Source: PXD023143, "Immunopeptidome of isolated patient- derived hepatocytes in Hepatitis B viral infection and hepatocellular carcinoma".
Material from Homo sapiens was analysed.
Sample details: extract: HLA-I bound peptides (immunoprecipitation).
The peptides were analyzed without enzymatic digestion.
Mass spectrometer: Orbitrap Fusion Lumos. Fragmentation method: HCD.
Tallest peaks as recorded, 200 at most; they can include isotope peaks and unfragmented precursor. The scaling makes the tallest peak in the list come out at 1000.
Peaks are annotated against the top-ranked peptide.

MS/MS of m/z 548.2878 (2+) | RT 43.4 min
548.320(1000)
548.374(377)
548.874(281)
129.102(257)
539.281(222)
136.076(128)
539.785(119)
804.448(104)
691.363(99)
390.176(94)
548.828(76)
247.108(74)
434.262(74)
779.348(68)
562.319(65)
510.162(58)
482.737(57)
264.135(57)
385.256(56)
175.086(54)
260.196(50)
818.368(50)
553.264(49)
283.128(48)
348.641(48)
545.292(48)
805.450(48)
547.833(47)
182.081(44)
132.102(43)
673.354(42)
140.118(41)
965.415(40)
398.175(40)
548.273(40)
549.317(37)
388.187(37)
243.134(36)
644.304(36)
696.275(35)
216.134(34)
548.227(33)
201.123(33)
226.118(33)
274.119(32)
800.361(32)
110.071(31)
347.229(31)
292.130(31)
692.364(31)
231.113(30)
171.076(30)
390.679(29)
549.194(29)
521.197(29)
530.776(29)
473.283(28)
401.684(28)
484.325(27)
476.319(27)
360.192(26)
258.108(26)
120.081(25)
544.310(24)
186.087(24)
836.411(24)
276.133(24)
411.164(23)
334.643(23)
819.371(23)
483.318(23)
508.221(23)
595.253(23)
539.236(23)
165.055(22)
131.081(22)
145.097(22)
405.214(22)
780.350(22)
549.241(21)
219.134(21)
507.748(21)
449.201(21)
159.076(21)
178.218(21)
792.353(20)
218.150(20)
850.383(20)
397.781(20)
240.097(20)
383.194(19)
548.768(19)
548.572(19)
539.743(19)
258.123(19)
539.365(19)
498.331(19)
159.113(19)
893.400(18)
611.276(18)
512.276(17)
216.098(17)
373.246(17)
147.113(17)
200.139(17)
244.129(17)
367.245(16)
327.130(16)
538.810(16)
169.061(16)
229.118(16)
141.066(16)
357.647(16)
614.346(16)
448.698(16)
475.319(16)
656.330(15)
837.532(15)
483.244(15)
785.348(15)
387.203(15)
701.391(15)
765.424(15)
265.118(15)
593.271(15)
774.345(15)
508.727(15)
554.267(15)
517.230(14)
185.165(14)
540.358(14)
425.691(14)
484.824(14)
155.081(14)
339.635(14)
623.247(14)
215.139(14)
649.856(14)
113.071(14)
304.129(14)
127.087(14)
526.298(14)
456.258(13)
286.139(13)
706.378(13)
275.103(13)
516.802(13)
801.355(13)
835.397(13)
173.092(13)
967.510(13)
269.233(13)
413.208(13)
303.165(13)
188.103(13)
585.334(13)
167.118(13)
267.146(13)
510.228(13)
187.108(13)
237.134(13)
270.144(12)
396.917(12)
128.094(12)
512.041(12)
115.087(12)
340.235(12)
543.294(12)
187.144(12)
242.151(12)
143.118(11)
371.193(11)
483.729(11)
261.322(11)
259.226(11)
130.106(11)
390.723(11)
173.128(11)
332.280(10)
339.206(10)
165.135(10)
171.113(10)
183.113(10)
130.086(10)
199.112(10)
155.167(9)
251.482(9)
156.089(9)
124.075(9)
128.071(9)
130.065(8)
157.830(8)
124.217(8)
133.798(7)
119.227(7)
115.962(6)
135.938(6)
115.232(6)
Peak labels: 132.102 (y1), 260.196 (y2), 347.229 (y3), 434.262 (y4), 562.319 (y5), 691.363 (y6), 804.448 (y7), 967.510 (y8), 292.130 (b2), 405.214 (b3), 482.737 (b8²⁺), 544.310 (y5-H2O), 545.292 (y5-NH3), 673.354 (y6-H2O), 274.119 (b2-H2O), 275.103 (b2-NH3), 387.203 (b3-H2O), 388.187 (b3-NH3), 517.230 (b4-NH3), 644.304 (b5-H2O), 818.368 (b7-H2O), 264.135 (a2), 539.281 (p-H2O²⁺), 303.165 (int(SSK)), 371.193 (int(LEQ)), 136.076 (imm. Y), 539.785 (p-H2O²⁺ iso1), 692.364 (y6 iso1), 805.450 (y7 iso1), 819.371 (b7-H2O iso1)
Sequence: QYLEQSSKL
Confidence in the match: firm
Could also be: n/a
PTMs: none | Error: +0.2 ppm | Explained intensity: 22% | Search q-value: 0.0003 | Source protein: Cleavage stimulation factor subunit 3 (CSTF3, Q12996) | Residues: 299-307 | Taxon: Homo sapiens